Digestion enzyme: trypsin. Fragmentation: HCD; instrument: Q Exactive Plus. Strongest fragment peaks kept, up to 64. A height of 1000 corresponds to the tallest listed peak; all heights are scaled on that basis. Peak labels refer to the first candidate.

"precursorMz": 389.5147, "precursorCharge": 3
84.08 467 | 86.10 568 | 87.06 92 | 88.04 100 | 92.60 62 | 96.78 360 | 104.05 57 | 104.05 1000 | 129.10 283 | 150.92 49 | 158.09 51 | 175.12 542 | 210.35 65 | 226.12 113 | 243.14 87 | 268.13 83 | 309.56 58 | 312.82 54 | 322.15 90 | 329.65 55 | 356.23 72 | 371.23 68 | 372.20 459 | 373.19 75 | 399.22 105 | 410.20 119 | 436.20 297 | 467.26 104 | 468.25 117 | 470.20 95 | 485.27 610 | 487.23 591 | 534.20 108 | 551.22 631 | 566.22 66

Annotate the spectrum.
y1 +R: 175.12
y2 +M[Oxidation]: 322.15
y3 +N: 436.20
y4 +D: 551.22
b2 +NK: 243.14
b4 +EL: 485.27
y1-NH3: 158.09
y3-CH4SO: 372.20
y4-CH4SO: 487.23
y4-NH3: 534.20
b2-NH3: 226.12
b4-H2O: 467.26
b4-NH3: 468.25
a1: 87.06
int. KEL: 371.23
imm K-NH3: 84.08
imm L/I: 86.10
imm D: 88.04
imm M: 104.05

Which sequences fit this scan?
  NKELMDNM[Oxidation]R (99%)

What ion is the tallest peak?
For m/z 104.05, the assignment is imm M: the immonium ion of methionine.

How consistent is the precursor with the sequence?
The theoretical m/z is 389.5146, which gives an error of +0.2 ppm.